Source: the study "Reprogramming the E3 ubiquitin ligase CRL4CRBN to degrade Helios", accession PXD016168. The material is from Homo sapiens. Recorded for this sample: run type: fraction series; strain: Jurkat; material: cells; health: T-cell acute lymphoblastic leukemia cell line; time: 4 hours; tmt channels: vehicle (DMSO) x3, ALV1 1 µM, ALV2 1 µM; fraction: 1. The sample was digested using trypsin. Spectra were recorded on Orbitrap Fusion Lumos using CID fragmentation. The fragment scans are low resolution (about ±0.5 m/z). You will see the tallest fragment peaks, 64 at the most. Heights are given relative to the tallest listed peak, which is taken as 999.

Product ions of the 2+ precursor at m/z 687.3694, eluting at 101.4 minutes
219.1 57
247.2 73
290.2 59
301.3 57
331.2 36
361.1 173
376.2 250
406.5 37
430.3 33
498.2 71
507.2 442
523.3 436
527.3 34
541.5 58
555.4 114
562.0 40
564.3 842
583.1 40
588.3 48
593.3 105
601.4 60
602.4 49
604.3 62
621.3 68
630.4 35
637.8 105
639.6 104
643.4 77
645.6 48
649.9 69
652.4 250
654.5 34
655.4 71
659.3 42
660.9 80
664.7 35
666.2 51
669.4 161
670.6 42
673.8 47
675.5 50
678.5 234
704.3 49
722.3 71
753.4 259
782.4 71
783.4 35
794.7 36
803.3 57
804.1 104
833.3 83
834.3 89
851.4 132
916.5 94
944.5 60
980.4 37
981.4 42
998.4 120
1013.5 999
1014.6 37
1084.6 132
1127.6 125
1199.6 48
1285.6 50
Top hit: VFNPYTEFK(tmt)
Reliability: 99%
Precursor mass error: +0.9 ppm
Intensity explained: 72%
Protein's organism: Homo sapiens
Measured neutral mass: 1372.724 Da
Order not shown by the fragments: none
Matched peaks:
a2 219.1
b2 247.2
b3 361.1
y1 376.2
a4 430.3
y6(2+) 507.2
y2 523.3
y7-18(2+) 555.4
y7(2+) 564.3
a5 593.3
b5-17 604.3
b5 621.3
y8(2+) 637.8
y3 652.4
p-18(2+) 678.5
b6-18 704.3
b6 722.3
y4 753.4
b7-18 833.3
b7-17 834.3
b7 851.4
y5 916.5
b8-18 980.4
b8-17 981.4
b8 998.4
y6 1013.5
y6 iso1 1014.6
y7 1127.6